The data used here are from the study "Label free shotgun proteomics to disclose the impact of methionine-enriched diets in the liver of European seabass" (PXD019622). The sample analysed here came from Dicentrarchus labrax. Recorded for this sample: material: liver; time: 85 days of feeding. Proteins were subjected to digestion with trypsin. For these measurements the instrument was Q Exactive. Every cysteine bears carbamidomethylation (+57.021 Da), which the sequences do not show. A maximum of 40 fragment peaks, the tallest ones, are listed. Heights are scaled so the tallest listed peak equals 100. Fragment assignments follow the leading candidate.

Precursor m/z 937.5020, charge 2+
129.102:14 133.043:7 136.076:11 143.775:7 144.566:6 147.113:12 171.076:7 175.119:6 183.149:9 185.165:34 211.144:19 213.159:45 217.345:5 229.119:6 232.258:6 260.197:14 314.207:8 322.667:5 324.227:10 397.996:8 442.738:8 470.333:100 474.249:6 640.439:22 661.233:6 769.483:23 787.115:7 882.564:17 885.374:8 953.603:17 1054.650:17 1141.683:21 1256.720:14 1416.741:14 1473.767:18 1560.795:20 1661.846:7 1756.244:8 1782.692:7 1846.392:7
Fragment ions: 129.102 y1-H2O, 133.043 Imm-C(cam), 147.113 y1, 183.149 int. LP-CO, 185.165 a2, 211.144 int. LP, 213.159 b2, 260.197 y2, 314.207 b3, 324.227 int. LPL, 470.333 y4, 640.439 y6, 769.483 y7, 882.564 y8, 953.603 y9, 1054.650 y10, 1141.683 y11, 1256.720 y12, 1416.741 y13, 1473.767 y14, 1560.795 y15, 1661.846 y16
Possible sequences:
1) VLTSGCDSTALEGLPLIK (confident, 99%)
Theoretical neutral mass: 1872.9867 Da; Error: +1.5 ppm; Cleavages seen: 14 of 17; Source protein: Copper homeostasis protein cutC homolog (cutc, A0A8C4ERN6); Location: 161-178; Precursor neutral mass: 1872.989 Da; Residues whose order the peaks leave open: V1-L2, G13-L14, P15-L16